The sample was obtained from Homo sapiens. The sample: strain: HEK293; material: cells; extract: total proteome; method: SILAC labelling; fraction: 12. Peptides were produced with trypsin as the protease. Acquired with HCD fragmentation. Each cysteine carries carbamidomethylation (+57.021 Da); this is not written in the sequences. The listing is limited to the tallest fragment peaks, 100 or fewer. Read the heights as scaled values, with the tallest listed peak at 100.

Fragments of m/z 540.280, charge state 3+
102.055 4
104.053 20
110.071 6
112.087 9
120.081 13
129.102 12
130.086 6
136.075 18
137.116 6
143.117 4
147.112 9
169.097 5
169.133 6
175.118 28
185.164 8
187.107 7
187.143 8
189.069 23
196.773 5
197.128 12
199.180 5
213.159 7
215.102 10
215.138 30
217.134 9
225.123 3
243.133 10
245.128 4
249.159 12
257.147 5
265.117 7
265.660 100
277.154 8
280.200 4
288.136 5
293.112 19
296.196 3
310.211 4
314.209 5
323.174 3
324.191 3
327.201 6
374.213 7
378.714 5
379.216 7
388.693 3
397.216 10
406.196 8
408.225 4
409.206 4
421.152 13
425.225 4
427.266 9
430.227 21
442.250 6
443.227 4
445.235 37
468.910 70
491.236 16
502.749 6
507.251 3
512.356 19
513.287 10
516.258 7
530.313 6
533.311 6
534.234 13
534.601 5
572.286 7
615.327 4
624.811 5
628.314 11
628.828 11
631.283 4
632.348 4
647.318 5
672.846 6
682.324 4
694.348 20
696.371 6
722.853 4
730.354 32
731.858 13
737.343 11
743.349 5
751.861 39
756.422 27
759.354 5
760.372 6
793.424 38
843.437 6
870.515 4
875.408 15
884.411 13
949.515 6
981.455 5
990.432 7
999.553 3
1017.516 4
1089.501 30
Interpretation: VDMLRDIMDAQRR 90%
Mods: none; Matched intensity: 45%; Cleavages seen: 8 of 12; From protein: Signal recognition particle receptor subunit alpha (SRPRA, P08240); Organism: Homo sapiens; Order taken from the database: M3-R5, A10-R12
Matched peaks: 175.118 y1 | 530.313 y4 | 265.660 y4²⁺ | 323.174 y5²⁺ | 388.693 y6²⁺ | 445.235 y7²⁺ | 502.749 y8²⁺ | 468.910 y11³⁺ | 760.372 y12²⁺ | 507.251 y12³⁺ | 215.102 b2 | 615.327 b5 | 730.354 b6 | 843.437 b7 | 1089.501 b9 | 722.853 b12²⁺ | 442.250 y3-NH3 | 513.287 y4-NH3 | 257.147 y4-NH3²⁺ | 628.314 y5-NH3 | 759.354 y6-NH3 | 572.286 y9-NH3²⁺ | 628.828 y10-NH3²⁺ | 694.348 y11-NH3²⁺ | 751.861 y12-NH3²⁺ | 187.107 a2 | 534.601 prec-NH3³⁺ | 516.258 internal DMLR | 104.053 imm M | 112.087 imm R-NH3